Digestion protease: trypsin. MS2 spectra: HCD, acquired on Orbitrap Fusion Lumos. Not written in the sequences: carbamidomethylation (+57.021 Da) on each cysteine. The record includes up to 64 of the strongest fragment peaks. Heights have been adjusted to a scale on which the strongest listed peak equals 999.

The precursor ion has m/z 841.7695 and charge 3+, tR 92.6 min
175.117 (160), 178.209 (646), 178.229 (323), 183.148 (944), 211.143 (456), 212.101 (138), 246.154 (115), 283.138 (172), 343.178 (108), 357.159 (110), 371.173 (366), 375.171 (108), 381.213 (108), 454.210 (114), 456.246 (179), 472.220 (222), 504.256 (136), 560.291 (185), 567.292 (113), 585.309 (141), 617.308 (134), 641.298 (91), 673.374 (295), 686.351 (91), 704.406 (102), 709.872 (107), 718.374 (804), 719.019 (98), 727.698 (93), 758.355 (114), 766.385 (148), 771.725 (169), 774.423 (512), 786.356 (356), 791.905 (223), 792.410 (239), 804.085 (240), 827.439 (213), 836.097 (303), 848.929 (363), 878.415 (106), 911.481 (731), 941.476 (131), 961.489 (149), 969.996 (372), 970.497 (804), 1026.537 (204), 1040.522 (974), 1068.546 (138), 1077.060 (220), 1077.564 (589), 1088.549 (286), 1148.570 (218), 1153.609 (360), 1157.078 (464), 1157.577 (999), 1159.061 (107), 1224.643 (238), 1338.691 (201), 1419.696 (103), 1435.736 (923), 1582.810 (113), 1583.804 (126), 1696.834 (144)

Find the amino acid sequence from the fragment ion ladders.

The precursor ion at m/z 841.7695 carries charge 3+, so its neutral mass is 2522.287 Da.

Reading the y ions from the C-terminus, with water plus a proton (19.018) as the start:
y1 175.117: +156.099 = R
y2 246.154: +71.037 = A
y4 560.291: +314.137 = a gap that could be Q + W
y5 673.374: +113.083 = L/I
y6 774.423: +101.049 = T
y7 911.481: +137.058 = H
y8 1040.522: +129.041 = E
y9 1153.609: +113.087 = L/I
y10 1224.643: +71.034 = A
y11 1338.691: +114.048 = N
y12 1435.736: +97.045 = P
y13 1582.810: +147.074 = F
y14 1696.834: +114.024 = N
Between the last y ion and the whole peptide (MH+): 826.46 = an unassigned stretch

In the b series, reading runs from the N-terminus and begins at a proton (1.007):
b2 211.143: +210.136 = a gap that could be L/I + P
b3 371.173: +160.030 = C(+57.02)
b4 472.220: +101.047 = T
b5 585.309: +113.089 = L/I
b ion 827.439: +242.130 = a gap that could be E + L/I, or K + N
b ion 941.476: +114.037 = N
b ion 1088.549: +147.073 = F

Result: (210.136 Da)CTL(242.130 Da)NFPNALEHTL(314.137 Da)AR, incomplete where a mass is shown. L = Leu or Ile.

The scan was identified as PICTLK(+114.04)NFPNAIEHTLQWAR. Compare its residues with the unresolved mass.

Gap 210.136 -> PI (210.137)
Gap 242.130 -> K(+114.04) (242.138)
Gap 314.137 -> QW (314.138)
Whole peptide: calculated 2522.285 Da, measured 2522.287.

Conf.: 0.99
Peak annotations: y1+ 175.117, a2+ 183.148, b2+ 211.143, int(PN) 212.101, y2+ 246.154, int(PNA) 283.138, a3+ 343.178, int(ICT-H2O) 357.159, b3+ 371.173, int(ICT) 375.171, b4-H2O+ 454.210, y7++ 456.246, b4+ 472.220, int(K(+114.04)NF) 504.256, y4+ 560.291, b5-H2O+ 567.292, b5+ 585.309, int(CTLK(+114.04)) 617.308, y5+ 673.374, y12++ 718.374, y18+++ 771.725, y6+ 774.423, y13++ 791.905, y13++ M+1 792.410, b6+ 827.439, prec-NH3+++ 836.097, y14++ 848.929, y7+ 911.481, b7+ 941.476, y15-NH3++ 961.489, y15++ 969.996, y15++ M+1 970.497, y16++ 1026.537, y8+ 1040.522, y17-NH3++ 1068.546, y17++ 1077.060, b8+ 1088.549, y18-NH3++ 1148.570, y9+ 1153.609, y18++ 1157.078, y18++ M+1 1157.577, y10+ 1224.643, y11+ 1338.691, y12+ 1435.736, y13+ 1582.810, y13+ M+1 1583.804, y14+ 1696.834